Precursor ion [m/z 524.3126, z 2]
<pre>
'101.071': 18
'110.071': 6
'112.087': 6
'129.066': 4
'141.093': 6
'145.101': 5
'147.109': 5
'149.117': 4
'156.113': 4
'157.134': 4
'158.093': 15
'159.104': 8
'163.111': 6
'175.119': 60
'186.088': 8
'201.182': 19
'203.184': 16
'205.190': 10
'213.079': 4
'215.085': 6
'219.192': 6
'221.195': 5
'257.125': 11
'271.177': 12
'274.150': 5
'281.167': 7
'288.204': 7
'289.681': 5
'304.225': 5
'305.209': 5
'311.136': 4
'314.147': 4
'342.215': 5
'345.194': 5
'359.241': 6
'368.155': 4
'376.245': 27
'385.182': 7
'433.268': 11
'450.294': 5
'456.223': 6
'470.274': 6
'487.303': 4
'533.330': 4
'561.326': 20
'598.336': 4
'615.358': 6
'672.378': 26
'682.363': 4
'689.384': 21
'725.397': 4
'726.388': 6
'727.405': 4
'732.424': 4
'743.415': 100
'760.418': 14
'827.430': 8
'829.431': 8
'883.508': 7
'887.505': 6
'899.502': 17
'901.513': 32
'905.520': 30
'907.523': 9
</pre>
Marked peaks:
imm Q: 101.07
imm R-NH3: 112.09
y1-NH3+: 158.09
y1+: 175.12
y2-NH3+: 271.18
y2+: 288.20
int GQQ: 314.15
y3-NH3+: 342.22
y3+: 359.24
b1+: 376.25
int GQQA: 385.18
b2+: 433.27
y4-NH3+: 470.27
y4+: 487.30
a3+: 533.33
b3+: 561.33
y5-NH3+: 598.34
y5+: 615.36
y6+: 672.38
b4+: 689.38
b5+: 760.42
Shortlist: {"(+304.21)-AGQQALR": "99%"}
Modified residues: an iTRAQ 8-plex tag on the N-terminus | Calculated mass: 1046.6139 Da | Error: -3.1 ppm | Bond coverage: 6 of 6 | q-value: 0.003

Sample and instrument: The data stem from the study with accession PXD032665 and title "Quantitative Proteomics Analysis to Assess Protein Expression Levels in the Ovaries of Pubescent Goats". The sample originates from Capra hircus. Conditions of this sample: strain: Anhui white goat; material: ovary; itraq mix: prepubertal and pubertal ovaries. The proteins were cleaved with trypsin. Data were collected on Q Exactive HF.